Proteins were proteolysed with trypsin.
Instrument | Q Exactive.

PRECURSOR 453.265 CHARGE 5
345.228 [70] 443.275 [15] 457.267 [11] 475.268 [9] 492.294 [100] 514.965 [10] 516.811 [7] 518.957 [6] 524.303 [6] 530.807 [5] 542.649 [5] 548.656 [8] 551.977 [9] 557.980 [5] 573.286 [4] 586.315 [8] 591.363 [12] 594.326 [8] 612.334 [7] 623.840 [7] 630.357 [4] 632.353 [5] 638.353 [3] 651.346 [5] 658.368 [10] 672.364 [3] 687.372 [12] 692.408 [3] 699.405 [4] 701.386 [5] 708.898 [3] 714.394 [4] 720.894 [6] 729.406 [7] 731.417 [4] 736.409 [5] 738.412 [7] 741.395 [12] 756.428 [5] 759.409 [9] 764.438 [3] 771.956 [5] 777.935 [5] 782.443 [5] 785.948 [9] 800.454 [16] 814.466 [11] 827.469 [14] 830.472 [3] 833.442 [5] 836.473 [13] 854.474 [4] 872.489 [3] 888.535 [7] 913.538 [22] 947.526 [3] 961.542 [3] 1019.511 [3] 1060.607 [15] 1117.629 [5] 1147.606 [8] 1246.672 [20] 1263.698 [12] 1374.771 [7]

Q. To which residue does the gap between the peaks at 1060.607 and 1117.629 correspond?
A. The step is 57.022; glycine (G) has residue mass 57.021 and matches it.

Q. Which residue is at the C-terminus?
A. Residue: arginine (R).

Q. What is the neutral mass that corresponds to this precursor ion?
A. The expression (m/z − 1.00728) × 5 evaluates to 2261.289 Da.

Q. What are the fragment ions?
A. [(345.228, "y(3)"), (492.294, "y(4)"), (591.363, "y(5)"), (692.408, "y(6)"), (888.535, "y(8)"), (586.315, "b(5)"), (687.372, "b(6)"), (800.454, "b(7)"), (913.538, "b(8)"), (457.267, "b(8)(2+)"), (1060.607, "b(9)"), (530.807, "b(9)(2+)"), (1117.629, "b(10)"), (1246.672, "b(11)"), (623.840, "b(11)(2+)"), (1374.771, "b(12)"), (736.409, "b(13)(2+)"), (785.948, "b(14)(2+)"), (524.303, "b(14)(3+)"), (836.473, "b(15)(2+)"), (557.980, "b(15)(3+)"), (475.268, "y(4)-17"), (830.472, "y(15)-17(2+)"), (782.443, "b(7)-18"), (827.469, "b(15)-18(2+)")]

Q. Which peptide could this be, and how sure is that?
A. VKDDKTLLFGEKPVTVFGIR
Confidence: 99%

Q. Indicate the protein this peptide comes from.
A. Glyceraldehyde-3-phosphate dehydrogenase GAPC2, cytosolic (GAPC2, Q9FX54), residues 65 to 84; it is shared, with other genes numbering 1.